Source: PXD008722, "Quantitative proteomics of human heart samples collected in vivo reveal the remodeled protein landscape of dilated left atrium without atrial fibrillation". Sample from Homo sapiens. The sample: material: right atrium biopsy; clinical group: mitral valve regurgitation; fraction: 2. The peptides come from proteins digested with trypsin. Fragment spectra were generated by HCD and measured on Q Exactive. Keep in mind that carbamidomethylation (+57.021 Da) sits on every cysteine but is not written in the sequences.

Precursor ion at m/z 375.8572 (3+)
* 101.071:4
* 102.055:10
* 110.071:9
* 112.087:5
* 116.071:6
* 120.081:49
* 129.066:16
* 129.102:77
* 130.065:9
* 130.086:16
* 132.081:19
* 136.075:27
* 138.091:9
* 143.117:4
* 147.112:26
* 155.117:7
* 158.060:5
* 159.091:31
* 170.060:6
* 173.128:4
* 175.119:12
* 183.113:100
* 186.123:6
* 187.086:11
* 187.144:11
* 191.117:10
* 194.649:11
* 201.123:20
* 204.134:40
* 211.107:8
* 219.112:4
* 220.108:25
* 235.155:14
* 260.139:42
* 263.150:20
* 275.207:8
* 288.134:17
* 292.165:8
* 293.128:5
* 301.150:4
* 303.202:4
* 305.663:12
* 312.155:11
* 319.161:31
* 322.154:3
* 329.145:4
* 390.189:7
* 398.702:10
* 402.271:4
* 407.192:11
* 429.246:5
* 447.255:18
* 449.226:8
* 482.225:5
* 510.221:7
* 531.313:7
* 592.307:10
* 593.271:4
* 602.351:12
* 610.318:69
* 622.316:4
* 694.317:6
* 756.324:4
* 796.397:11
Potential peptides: {"EVTWYKDGK": "99%"}
Modifications: none
Molecular formula: C52H76N12O16
Calculated monoisotopic mass: 1124.5502 Da
Mass error: -0.4 ppm
Share of listed intensity explained: 48%
Backbone bonds with an ion: 7 of 8
Stretches of unproven order: E1-V2
Peak assignments:
102.055  a1
129.102  y1-18
130.086  y1-17
136.075  immonium Y
147.112  y1
159.091  immonium W
186.123  y2-18
201.123  a2
204.134  y2
211.107  b2-18
301.150  y3-18
305.663  y5^2
312.155  b3-18
319.161  y3
390.189  y6-17^2
398.702  y6^2
407.192  internal YKD
429.246  y4-18
447.255  y4
449.226  y7^2
592.307  y5-18
593.271  internal WYKD
610.318  y5
796.397  y6